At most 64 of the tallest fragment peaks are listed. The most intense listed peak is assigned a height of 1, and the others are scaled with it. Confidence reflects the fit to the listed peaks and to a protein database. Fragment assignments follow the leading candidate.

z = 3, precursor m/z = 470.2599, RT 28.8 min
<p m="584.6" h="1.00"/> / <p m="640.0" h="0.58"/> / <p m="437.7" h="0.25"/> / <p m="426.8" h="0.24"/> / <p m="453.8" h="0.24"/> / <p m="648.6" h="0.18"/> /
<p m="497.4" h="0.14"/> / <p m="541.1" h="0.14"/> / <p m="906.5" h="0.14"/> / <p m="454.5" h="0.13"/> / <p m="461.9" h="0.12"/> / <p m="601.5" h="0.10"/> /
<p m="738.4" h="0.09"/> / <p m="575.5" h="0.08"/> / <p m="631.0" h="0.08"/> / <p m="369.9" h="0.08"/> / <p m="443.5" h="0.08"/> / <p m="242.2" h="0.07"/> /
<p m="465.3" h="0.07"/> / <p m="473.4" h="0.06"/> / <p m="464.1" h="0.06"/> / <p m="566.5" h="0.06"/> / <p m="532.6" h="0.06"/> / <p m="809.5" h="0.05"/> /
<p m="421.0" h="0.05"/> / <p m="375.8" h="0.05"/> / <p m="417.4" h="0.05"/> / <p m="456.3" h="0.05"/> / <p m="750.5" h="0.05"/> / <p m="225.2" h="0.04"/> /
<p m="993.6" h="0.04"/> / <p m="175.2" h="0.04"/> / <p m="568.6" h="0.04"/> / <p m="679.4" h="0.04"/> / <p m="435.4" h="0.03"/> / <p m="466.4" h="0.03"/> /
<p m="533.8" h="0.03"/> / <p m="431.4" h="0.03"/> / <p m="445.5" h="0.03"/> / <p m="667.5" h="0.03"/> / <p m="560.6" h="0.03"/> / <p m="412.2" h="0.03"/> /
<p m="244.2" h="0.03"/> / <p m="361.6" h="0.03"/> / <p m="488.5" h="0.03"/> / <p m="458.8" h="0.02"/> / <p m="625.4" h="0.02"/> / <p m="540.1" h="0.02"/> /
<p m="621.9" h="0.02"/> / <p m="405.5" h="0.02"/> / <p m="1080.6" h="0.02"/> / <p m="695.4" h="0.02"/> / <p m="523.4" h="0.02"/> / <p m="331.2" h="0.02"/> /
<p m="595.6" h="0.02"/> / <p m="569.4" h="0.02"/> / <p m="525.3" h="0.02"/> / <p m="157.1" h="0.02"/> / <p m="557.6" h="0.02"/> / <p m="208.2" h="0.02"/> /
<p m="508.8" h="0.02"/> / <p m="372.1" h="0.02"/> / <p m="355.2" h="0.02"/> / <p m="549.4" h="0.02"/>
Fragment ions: {"175.2": "y1 +R", "473.4": "y4 +NLA", "601.5": "y5 +K", "738.4": "y6 +H", "369.9": "y6^2", "809.5": "y7 +A", "405.5": "y7^2", "906.5": "y8 +P", "453.8": "y8^2", "993.6": "y9 +S", "497.4": "y9^2", "1080.6": "y10 +S", "541.1": "y10^2", "584.6": "y11^2 +S", "648.6": "y12^2 +Q", "242.2": "b2 +IQ", "456.3": "y4-17", "426.8": "y12-18^3", "225.2": "b2-17"}
Possible peptides:
1. IQSSSPAHKNLAR (secure, 99%)
Modifications: none
Theoretical neutral mass: 1407.7583 Da
Mass error: -0.3 ppm
Backbone bonds with an ion: 10 of 12
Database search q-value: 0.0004
Protein: Zinc finger C2HC domain-containing protein 1A (ZC2HC1A, A0ABM5GBY0)
Location: 210-222
Organism: Pogona vitticeps
Neutral mass: 1407.758 Da
Order not fixed by the main ion series: N10-A12

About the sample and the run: Sample origin: Pogona vitticeps. The study profiles transcriptome and proteome changes across the hibernation season in a reptile, the central bearded dragon. Brain, heart and skeletal muscle were taken from three male animals per time point; proteomics compared late hibernation with 2 months post-arousal using label-free quantification. Enzymatic digestion was performed using trypsin. The experiment used Orbitrap Fusion Lumos as its mass spectrometer. MS2 resolution: low (0.5 m/z tolerance).